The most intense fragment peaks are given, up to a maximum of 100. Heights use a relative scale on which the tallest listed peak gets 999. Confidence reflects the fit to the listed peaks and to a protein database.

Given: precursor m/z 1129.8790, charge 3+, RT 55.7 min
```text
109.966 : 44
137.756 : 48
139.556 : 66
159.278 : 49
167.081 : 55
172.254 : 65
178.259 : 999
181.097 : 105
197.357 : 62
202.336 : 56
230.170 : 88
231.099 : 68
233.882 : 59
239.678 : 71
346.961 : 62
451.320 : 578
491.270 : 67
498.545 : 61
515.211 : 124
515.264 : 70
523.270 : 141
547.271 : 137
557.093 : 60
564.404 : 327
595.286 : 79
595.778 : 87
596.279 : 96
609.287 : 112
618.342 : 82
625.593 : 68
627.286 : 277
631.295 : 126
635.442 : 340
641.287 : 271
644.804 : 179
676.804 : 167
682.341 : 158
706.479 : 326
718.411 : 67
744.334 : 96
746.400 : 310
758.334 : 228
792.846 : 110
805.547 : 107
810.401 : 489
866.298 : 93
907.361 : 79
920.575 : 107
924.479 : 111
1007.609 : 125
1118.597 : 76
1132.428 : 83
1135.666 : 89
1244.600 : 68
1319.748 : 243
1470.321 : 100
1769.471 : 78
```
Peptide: [+304.2071]-M[+15.9949]TEQPMM[+15.9949]C[+57.0215]AYC[+57.0215]VTEPSAGSDVAAIK[+304.2071]
Reliability: 0.45
Close rivals: [+304.2071]-M[+15.9949]TEQPM[+15.9949]MC[+57.0215]AYC[+57.0215]VTEPSAGSDVAAIK[+304.2071] (0.45)
Neutral mass: 3386.615 Da
Fragment assignments under the best match:
- 451.320: y1+
- 564.404: y2+
- 635.442: y3+
- 706.479: y4+
- 805.547: y5+
- 920.575: y6+
- 1007.609: y7+
- 1135.666: y9+
- 1319.748: y11+
- 682.341: b3+
- 810.401: b4+
- 618.342: b3-CH4SO+
- 746.400: b4-CH4SO+
- 515.211: int(PSAGSD)

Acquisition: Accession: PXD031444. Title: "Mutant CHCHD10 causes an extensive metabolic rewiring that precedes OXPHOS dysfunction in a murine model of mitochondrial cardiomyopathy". This one is from Mus musculus. Experimental condition: material: heart. The peptides result from digestion with trypsin. Fragmentation: HCD; instrument: Orbitrap Fusion Lumos.